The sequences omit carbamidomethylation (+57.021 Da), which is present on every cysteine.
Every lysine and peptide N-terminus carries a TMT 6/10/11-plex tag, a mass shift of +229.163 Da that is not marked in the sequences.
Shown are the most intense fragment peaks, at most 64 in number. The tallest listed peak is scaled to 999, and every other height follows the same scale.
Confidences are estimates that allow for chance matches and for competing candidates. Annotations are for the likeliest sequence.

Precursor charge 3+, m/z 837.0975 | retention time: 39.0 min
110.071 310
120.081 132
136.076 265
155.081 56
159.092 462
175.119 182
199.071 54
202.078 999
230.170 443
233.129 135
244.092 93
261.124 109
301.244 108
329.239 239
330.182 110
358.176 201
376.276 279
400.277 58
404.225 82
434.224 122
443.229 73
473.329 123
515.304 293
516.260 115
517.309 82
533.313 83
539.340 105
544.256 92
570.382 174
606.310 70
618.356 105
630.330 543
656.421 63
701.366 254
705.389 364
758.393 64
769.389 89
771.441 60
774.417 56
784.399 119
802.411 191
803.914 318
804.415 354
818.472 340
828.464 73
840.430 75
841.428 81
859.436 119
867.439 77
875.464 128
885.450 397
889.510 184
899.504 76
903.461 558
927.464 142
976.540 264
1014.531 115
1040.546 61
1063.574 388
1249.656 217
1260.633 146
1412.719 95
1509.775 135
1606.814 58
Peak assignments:
m/z 175.119: y1 +R
m/z 404.225: y3 +QT
m/z 517.309: y4 +L
m/z 618.356: y5 +T
m/z 705.389: y6 +S
m/z 818.472: y7 +I
m/z 889.510: y8 +A
m/z 976.540: y9 +S
m/z 1063.574: y10 +S
m/z 1249.656: y11 +W
m/z 1412.719: y12 +Y
m/z 1509.775: y13 +P
m/z 1606.814: y14 +P
m/z 803.914: y14(2+)
m/z 329.239: b1 +V
m/z 400.277: b2 +A
m/z 515.304: b3 +D
m/z 630.330: b4 +N[Deamidated]
m/z 701.366: b5 +A
m/z 802.411: b6 +T
m/z 903.461: b7 +T
m/z 1260.633: b10 +PPY
m/z 784.399: b6-H2O
m/z 885.450: b7-H2O
m/z 301.244: a1
m/z 774.417: a6
m/z 875.464: a7
m/z 233.129: internal PY-CO
m/z 261.124: internal PY
m/z 358.176: internal PPY
m/z 544.256: internal PPYW
m/z 136.076: Imm-Y
m/z 159.092: Imm-W
m/z 230.170: tag ion
m/z 804.415: y14(2+) 13C
Top hit: VADN[Deamidated]ATTPPYWSSAISTLQTR, probability 0.99
Monoisotopic mass: 2508.2699 Da
Error: +0.3 ppm
Share of listed intensity explained: 67%
Cleavages seen: 19 of 20

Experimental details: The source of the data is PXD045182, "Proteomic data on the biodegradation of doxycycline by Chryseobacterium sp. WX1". Organism(s): Chryseobacterium sp. P567. Experimental condition: strain: WX1; material: cells; time: 24 h; medium: doxycycline degradation medium. The proteins underwent trypsin digestion. The peptide ions were fragmented by HCD; the mass spectrometer was Orbitrap Exploris 480.